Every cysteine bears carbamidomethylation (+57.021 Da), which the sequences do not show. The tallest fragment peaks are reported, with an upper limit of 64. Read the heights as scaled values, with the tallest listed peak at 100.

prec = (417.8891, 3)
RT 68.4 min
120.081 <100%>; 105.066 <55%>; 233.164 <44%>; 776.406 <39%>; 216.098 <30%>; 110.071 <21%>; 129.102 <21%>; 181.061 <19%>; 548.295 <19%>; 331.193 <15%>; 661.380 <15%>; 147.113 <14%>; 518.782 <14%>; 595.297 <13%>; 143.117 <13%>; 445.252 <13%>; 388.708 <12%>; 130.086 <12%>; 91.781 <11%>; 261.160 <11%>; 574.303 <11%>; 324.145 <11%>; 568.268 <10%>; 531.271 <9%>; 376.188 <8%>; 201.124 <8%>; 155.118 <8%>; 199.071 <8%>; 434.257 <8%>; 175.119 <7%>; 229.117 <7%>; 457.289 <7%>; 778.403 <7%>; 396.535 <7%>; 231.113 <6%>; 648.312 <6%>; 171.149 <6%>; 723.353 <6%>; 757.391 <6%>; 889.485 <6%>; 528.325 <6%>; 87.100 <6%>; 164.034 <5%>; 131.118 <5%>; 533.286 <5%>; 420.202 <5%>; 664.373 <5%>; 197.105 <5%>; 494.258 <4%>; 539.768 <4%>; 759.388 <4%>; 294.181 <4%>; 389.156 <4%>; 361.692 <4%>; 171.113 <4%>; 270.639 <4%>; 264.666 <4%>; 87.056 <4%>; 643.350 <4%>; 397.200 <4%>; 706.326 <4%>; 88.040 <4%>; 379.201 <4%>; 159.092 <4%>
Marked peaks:
87.056 → imm(N)
88.040 → imm(D)
120.081 → imm(F)
129.102 → y1-18
130.086 → y1-17
147.113 → y1
199.071 → b2-17
201.124 → LD-28 internal
216.098 → b2
229.117 → LD internal
233.164 → FL-28 internal
261.160 → FL internal
331.193 → y5^2+
376.188 → FLD internal
388.708 → y6^2+
434.257 → y3
445.252 → y7^2+
518.782 → y8^2+
531.271 → y4-17
548.295 → y4
574.303 → y9-17^2+
661.380 → y5
759.388 → y6-17
776.406 → y6
889.485 → y7
Best candidate: SQFLDLNMRK [0.99]
Mods: none; Chemical formula: C54H90N16O16S; Calculated monoisotopic mass: 1250.6441 Da; Cleavages seen: 7 of 9; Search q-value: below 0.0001; Species: Mus musculus; Measured neutral mass: 1250.645 Da

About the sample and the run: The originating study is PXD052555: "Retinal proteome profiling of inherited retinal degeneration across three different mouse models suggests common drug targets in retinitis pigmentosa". Sample origin: Mus musculus. Recorded for this sample: material: retina; genotype: wild type; health: healthy; time: postnatal day 38; setting: dark rearing to postnatal day 28, then cyclic light rearing for 9 days; sex: female. Digestion protease: trypsin. Acquisition: HCD on Q Exactive.